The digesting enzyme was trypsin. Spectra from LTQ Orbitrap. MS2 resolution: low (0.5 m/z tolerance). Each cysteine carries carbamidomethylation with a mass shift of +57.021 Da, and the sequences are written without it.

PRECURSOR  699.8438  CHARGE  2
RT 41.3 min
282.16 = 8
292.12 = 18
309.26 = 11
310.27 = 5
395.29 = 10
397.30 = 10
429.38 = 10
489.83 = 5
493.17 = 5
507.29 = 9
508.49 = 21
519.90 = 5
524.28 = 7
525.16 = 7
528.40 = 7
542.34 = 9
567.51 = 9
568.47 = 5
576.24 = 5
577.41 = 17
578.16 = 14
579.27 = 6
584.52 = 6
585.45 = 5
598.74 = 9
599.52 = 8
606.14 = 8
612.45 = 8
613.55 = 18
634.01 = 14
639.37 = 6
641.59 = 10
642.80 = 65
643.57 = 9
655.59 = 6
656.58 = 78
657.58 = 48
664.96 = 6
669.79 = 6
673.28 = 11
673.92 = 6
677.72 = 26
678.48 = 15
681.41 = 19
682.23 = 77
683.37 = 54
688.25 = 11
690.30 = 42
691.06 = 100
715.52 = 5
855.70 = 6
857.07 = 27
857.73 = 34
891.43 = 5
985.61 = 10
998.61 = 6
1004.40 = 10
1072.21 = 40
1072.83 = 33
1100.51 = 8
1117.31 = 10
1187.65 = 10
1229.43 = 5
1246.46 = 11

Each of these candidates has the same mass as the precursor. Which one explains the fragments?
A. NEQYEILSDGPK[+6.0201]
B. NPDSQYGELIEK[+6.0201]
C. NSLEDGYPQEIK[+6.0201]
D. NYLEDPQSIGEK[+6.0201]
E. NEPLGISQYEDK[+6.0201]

Candidate B, NPDSQYGELIEK[+6.0201]. Looking at matched b and y ions, we get 3 for A, 15 for B, 6 for C, 5 for D and 5 for E.

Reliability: 99%
Matched peaks: 282.16 is y2, 395.29 is y3, 429.38 is y7++, 493.17 is y8++, 508.49 is y4, 524.28 is b5-H2O, 542.34 is b5, 642.80 is y11++, 688.25 is b6-NH3, 691.06 is precursor-H2O++, 857.73 is y7, 891.43 is b8, 985.61 is y8, 1004.40 is b9, 1072.21 is y9, 1100.51 is b10-NH3, 1117.31 is b10, 1187.65 is y10, 1229.43 is b11-NH3, 1246.46 is b11